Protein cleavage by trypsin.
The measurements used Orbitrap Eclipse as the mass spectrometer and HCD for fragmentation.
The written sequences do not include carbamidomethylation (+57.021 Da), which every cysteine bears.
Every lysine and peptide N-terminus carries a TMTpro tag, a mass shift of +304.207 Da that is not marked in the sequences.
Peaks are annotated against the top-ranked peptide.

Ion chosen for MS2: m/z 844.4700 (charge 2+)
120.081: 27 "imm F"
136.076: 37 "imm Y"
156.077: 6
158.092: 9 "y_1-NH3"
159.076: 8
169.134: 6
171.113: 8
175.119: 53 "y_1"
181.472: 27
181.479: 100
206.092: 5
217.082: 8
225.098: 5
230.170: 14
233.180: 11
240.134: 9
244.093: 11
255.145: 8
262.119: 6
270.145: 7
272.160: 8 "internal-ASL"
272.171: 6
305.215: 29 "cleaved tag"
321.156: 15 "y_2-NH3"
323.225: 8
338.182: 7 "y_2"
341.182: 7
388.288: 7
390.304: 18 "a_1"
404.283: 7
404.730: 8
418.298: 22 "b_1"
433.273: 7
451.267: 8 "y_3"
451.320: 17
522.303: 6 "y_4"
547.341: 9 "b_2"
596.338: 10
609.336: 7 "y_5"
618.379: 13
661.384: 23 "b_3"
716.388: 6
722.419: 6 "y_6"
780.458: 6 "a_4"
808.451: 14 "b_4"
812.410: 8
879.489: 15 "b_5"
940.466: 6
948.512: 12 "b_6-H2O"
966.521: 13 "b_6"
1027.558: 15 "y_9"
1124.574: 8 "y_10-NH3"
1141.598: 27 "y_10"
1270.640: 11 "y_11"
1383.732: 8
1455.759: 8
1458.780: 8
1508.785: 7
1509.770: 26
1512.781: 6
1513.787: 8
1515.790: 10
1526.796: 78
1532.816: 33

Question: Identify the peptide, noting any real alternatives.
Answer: LENFASLSALYR
Probability correct: 0.99

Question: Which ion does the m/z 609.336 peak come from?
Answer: What appears at m/z 609.336 is y_5, namely the last 5 residues (SALYR), charge 1+.

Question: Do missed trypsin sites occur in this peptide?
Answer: No missed cleavages.